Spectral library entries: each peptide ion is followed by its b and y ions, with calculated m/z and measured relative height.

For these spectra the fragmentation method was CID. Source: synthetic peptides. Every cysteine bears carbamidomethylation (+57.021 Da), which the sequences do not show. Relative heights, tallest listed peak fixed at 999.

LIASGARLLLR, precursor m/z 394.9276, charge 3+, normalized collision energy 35
144.605  1 <y2^2>
201.147  6 <y3^2>
227.175  467 <b2>
257.689  1 <y4^2>
288.203  5 <y2>
298.213  34 <b3>
335.740  5 <y5^2>
399.769  1 <y7^2>
401.287  4 <y3>
442.266  3 <b5>
443.285  2 <y8^2>
478.804  999 <y9^2>
514.371  20 <y4>
535.346  180 <y10^2>
669.404  1 <b7>
670.472  1 <y5>
782.488  3 <b8>
798.531  1 <y7>
895.572  1 <b9>

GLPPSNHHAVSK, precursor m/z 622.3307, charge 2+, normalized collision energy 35
234.145  20 <y2>
268.166  3 <b3>
333.213  15 <y3>
352.180  3 <b7^2>
365.218  11 <b4>
404.250  12 <y4>
440.225  19 <y8^2>
452.250  2 <b5>
456.228  2 <b9^2>
488.752  2 <y9^2>
505.762  5 <b10^2>
537.278  999 <y10^2>
541.309  12 <y5>
549.278  2 <b11^2>
566.293  17 <b6>
678.368  8 <y6>
703.352  9 <b7>
840.411  13 <b8>
879.443  7 <y8>
911.448  4 <b9>
976.496  24 <y9>
1010.517  25 <b10>
1073.549  13 <y10>
1097.549  6 <b11>

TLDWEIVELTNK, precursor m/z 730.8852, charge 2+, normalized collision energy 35
215.139  70 <b2>
261.156  124 <y2>
330.166  229 <b3>
352.203  1 <y6^2>
362.203  325 <y3>
473.266  9 <y8^2>
475.287  481 <y4>
516.245  171 <b4>
566.306  28 <y9^2>
604.330  919 <y5>
623.819  54 <y10^2>
645.288  348 <b5>
680.361  33 <y11^2>
703.398  999 <y6>
758.372  397 <b6>
816.483  803 <y7>
857.440  350 <b7>
945.525  727 <y8>
986.483  282 <b8>
1099.567  293 <b9>
1131.604  403 <y9>
1200.615  146 <b10>
1246.631  948 <y10>
1314.658  17 <b11>
1359.715  6 <y11>

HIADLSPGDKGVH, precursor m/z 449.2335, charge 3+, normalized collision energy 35
156.077  147 <y1>
161.597  1 <b3^2>
219.111  1 <b4^2>
220.634  22 <y4^2>
251.150  256 <b2>
255.145  5 <y2>
275.653  10 <b5^2>
278.148  12 <y5^2>
312.167  27 <y3>
319.169  39 <b6^2>
322.187  22 <b3>
355.185  999 <y7^2>
396.206  18 <b8^2>
398.701  194 <y8^2>
437.214  405 <b4>
440.262  247 <y4>
455.243  34 <y9^2>
512.757  30 <y10^2>
517.767  8 <b10^2>
546.278  40 <b11^2>
548.275  725 <y11^2>
550.298  300 <b5>
555.289  82 <y5>
595.812  193 <b12^2>
604.817  170 <y12^2>
612.310  129 <y6>
637.330  346 <b6>
709.363  381 <y7>
734.383  3 <b7>
791.405  6 <b8>
796.395  28 <y8>
906.432  36 <b9>
909.479  2 <y9>
1024.506  1 <y10>
1091.548  2 <b11>

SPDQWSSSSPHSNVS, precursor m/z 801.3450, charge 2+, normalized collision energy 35
300.119  34 <b3>
319.161  3 <y3>
406.193  10 <y4>
407.688  1 <y8^2>
428.178  95 <b4>
451.204  3 <y9^2>
543.252  60 <y5>
587.760  21 <y11^2>
598.752  39 <b11^2>
614.257  159 <b5>
640.305  312 <y6>
642.268  70 <b12^2>
651.789  19 <y12^2>
699.289  250 <b13^2>
701.289  74 <b6>
709.303  68 <y13^2>
727.337  224 <y7>
748.824  999 <b14^2>
757.829  68 <y14^2>
788.321  24 <b7>
814.369  65 <y8>
875.353  58 <b8>
901.401  203 <y9>
962.385  84 <b9>
988.433  445 <y10>
1059.438  9 <b10>
1174.512  225 <y11>
1196.497  76 <b11>
1283.529  17 <b12>
1302.571  31 <y12>
1397.572  5 <b13>
1417.598  27 <y13>